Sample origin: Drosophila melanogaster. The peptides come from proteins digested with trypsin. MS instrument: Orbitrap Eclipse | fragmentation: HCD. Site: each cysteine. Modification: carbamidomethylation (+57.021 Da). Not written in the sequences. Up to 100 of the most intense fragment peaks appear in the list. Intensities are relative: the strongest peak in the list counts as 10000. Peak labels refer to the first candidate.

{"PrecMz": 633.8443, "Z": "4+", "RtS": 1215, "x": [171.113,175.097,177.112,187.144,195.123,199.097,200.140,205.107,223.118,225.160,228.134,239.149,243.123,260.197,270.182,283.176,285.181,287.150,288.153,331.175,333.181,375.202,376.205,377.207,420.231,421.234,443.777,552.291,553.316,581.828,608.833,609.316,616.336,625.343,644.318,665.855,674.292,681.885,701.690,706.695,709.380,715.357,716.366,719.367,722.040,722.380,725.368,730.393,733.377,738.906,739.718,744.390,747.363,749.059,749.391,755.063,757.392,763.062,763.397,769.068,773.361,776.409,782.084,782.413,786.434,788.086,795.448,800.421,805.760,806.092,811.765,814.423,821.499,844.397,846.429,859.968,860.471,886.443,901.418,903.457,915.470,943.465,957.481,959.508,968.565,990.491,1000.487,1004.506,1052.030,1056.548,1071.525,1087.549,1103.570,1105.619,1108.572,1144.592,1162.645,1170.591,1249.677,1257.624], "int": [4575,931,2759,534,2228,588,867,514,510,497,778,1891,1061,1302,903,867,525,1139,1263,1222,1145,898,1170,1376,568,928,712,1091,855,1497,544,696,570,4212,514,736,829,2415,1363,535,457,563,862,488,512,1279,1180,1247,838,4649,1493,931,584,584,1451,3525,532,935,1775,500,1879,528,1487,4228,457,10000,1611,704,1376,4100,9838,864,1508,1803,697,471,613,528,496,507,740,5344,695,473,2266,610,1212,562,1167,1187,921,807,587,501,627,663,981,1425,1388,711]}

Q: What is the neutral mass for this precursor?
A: Taking the proton mass 1.00728 off the m/z and then multiplying by 4 gives 2531.348 Da.

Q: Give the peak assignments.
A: 788.09 y19^3+, 811.77 y20^3+, 943.47 b8, 738.91 y12^2+, 171.11 b2, 625.34 y10^2+, 755.06 y18^3+, 681.89 y11^2+, 968.57 y7, 795.45 y13^2+, 821.50 y6, 581.83 y9^2+, 1170.59 b10, 1249.68 y10, 260.20 y2, 722.38 y17^3+ isotope, 730.39 y12-NH3^2+, 1056.55 b9, 1162.65 y9, 270.18 b3, 200.14 int. LN-CO, 814.42 b7, 553.32 y8^2+, 228.13 int. LN, 915.47 a8, 860.47 y14^2+ isotope, 616.34 y10-H2O^2+, 1004.51 y16^2+, 722.04 y17^3+, 1105.62 y8, 859.97 y14^2+

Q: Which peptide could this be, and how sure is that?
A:
1. VAVVRCEELNLSGHFYRNKIK (near certain, 99%)

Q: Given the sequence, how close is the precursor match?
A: Taking 633.8431 as the calculated m/z, the error equals +2.0 ppm.